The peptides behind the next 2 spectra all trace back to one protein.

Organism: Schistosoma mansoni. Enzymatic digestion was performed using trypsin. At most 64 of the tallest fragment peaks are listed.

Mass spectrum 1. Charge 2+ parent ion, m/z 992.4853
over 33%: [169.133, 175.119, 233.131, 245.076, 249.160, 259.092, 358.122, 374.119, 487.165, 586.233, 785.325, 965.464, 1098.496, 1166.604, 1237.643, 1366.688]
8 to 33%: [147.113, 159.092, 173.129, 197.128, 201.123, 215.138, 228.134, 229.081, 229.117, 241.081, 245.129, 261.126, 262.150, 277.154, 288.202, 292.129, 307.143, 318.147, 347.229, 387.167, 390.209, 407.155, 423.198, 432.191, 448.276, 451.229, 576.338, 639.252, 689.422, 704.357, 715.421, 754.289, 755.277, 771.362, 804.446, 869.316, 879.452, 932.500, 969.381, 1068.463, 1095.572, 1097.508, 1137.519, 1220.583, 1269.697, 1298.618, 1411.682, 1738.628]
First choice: M[Oxidation]IGNWEAAYQDLQTSLK (prob. 90%)
Marked peaks: {"147.113": "y1", "159.092": "immonium W", "197.128": "b2-CH4SO", "233.131": "a2", "261.126": "b2", "318.147": "b3", "347.229": "y3", "387.167": "internal WEA", "407.155": "internal YQD", "432.191": "b4", "448.276": "y4", "576.338": "y5", "689.422": "y6", "804.446": "y7", "932.500": "y8", "1095.572": "y9", "1166.604": "y10", "1237.643": "y11", "1366.688": "y12"}

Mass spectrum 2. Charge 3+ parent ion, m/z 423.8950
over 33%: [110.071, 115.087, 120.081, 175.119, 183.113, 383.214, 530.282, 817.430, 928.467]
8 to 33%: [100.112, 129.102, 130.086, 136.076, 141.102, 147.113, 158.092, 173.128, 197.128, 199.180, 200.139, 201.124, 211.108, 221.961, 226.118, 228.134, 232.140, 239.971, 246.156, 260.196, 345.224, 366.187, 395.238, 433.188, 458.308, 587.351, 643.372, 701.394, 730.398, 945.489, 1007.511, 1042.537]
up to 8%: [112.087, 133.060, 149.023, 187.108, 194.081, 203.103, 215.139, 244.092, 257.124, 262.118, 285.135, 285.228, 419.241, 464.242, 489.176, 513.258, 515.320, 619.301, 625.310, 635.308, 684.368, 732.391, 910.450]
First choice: LNPQSSLFHAR (prob. 99%)
Marked peaks: {"110.071": "immonium H", "112.087": "immonium R-NH3", "120.081": "immonium F", "158.092": "y1-NH3", "173.128": "internal SL-CO", "175.119": "y1", "183.113": "internal SL-H2O", "200.139": "a2", "201.124": "internal SL", "211.108": "b2-NH3", "226.118": "internal PQ", "228.134": "b2", "246.156": "y2", "285.135": "internal FH", "366.187": "y3-NH3", "383.214": "y3", "464.242": "y8-H2O^2", "513.258": "y4-NH3", "530.282": "y4", "643.372": "y5", "730.398": "y6", "817.430": "y7", "928.467": "y8-NH3", "945.489": "y8", "1042.537": "y9"}

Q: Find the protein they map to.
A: Putative heat shock protein 70 (Hsp70)-interacting protein (G4VJJ1).

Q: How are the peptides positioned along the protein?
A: LNPQSSLFHAR (130-140), MIGNWEAAYQDLQTSLK (181-197).

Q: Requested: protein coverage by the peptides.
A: They cover 28 of 356 residues (8%).